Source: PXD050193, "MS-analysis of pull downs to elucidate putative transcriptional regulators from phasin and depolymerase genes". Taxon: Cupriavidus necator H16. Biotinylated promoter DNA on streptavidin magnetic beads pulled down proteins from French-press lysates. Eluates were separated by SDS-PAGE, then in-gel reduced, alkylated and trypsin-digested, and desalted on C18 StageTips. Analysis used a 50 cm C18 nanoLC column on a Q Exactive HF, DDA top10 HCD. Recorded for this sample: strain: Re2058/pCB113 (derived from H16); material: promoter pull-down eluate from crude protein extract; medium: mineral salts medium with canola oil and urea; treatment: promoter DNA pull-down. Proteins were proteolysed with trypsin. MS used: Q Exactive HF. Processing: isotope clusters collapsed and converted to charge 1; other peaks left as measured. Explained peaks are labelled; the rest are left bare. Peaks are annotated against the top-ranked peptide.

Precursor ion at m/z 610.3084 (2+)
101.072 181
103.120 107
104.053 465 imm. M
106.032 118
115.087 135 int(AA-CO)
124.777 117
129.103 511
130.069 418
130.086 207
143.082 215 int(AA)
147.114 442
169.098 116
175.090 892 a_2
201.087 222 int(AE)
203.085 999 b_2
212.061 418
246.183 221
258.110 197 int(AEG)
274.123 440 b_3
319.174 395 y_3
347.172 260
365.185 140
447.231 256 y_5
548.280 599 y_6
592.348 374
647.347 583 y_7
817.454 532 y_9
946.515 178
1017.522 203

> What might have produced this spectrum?
MAAEGLVTGASGR
Confidence in the match: 99%